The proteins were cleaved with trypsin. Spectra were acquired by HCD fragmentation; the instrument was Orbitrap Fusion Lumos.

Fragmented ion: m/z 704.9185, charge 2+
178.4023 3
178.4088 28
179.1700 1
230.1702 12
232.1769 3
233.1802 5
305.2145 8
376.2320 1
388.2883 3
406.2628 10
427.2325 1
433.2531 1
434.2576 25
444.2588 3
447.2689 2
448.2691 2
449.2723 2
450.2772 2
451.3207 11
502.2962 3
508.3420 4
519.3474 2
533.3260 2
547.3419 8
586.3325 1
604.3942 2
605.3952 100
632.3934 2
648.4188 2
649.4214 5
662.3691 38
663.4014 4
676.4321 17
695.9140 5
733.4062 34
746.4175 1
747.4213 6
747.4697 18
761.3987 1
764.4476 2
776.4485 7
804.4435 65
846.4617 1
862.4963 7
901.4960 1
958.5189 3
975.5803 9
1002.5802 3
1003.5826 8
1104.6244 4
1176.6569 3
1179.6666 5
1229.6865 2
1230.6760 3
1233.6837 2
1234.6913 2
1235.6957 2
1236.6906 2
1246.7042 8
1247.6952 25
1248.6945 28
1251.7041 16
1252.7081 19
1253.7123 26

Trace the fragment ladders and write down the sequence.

With a charge of 2+, the precursor at m/z 704.9185 amounts to 1407.822 Da as a neutral molecule.

Series: y; read from: C-terminus; start: water plus a proton (19.018):
y1 451.3207: +432.3029 = K(+304.21)
y2 508.3420: +57.0213 = G
y3 605.3952: +97.0532 = P
y4 676.4321: +71.0369 = A
y5 747.4697: +71.0376 = A
y6 862.4963: +115.0266 = D
y7 975.5803: +113.0840 = L/I
Step from the final y ion to the whole peptide (MH+): 433.25 = E with the terminal +304.21

b series | from N-terminus | start H+ (1.007):
b1 434.2576: +433.2503 = E with the terminal +304.21
b2 547.3419: +113.0843 = L/I
b3 662.3691: +115.0272 = D
b4 733.4062: +71.0371 = A
b5 804.4435: +71.0373 = A
b6 901.4960: +97.0525 = P
b7 958.5189: +57.0229 = G
Last b ion to whole peptide (MH+, less water): 432.30 = K(+304.21)

The matched peptide reads (tmtpro)-ELDAAPGK(tmtpro) and has a calculated mass of 1407.822 Da. Caveat: nothing in these steps tells L from I.

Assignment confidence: confident
Interpreted peaks:
451.3207: y(1)
508.3420: y(2)
605.3952: y(3)
676.4321: y(4)
747.4697: y(5)
862.4963: y(6)
975.5803: y(7)
434.2576: b(1)
547.3419: b(2)
662.3691: b(3)
733.4062: b(4)
804.4435: b(5)
901.4960: b(6)
958.5189: b(7)
406.2628: a(1)
519.3474: a(2)
776.4485: a(5)
695.9140: p-H2O++
305.2145: cleaved tag